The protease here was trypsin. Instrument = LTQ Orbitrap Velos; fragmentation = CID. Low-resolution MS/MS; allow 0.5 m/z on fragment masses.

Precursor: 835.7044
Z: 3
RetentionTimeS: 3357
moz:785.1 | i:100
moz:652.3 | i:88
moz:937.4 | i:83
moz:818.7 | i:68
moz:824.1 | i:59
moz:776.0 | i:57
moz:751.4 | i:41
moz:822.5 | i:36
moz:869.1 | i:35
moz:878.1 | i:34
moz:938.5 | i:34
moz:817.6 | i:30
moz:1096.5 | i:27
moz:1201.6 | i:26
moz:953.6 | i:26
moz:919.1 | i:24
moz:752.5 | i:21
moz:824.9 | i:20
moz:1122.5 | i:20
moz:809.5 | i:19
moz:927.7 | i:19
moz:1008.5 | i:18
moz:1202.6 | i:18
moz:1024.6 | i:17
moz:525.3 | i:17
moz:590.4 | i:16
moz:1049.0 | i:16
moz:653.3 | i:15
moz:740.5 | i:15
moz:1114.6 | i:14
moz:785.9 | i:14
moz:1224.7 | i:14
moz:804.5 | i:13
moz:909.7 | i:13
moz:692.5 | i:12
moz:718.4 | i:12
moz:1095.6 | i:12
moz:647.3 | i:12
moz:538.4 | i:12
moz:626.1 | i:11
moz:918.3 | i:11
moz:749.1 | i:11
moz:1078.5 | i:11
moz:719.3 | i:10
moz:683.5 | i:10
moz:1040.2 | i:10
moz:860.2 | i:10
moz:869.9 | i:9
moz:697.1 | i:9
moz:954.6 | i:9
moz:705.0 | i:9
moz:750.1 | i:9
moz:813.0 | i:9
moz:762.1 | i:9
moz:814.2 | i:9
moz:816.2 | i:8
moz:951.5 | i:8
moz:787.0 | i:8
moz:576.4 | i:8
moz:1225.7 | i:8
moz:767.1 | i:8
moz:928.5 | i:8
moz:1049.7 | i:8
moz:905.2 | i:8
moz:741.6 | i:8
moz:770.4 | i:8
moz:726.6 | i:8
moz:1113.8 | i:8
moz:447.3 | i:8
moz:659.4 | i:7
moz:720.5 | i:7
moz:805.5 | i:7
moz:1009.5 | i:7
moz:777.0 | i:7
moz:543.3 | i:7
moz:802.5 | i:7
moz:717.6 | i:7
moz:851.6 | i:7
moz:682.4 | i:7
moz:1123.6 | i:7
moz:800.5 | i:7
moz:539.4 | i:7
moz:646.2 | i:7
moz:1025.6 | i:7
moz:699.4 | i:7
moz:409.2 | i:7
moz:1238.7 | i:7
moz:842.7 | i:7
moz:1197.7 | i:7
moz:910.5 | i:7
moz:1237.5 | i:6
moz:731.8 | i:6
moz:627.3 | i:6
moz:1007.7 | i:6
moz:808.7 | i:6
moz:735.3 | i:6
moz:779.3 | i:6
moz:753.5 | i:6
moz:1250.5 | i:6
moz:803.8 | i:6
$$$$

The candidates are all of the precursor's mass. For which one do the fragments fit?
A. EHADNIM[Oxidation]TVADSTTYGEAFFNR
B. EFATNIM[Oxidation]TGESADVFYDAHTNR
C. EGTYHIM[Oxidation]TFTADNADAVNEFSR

The answer is C.

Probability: 95%
Identified fragments:
409.2,y3
538.4,y4
652.3,y5
653.3,y5 M+1
692.5,b12^2
751.4,y6
752.5,y6 M+1
776.0,b14-18^2
785.1,b14^2
822.5,y7
869.1,b16-18^2
878.1,b16^2
927.7,b17^2
937.4,y8
938.5,y8 M+1
1008.5,y9
1009.5,y9 M+1
1049.0,b19^2
1078.5,b9-18
1096.5,b9
1122.5,y10
1123.6,y10 M+1
1197.7,b10
1237.5,y11
1250.5,b11-18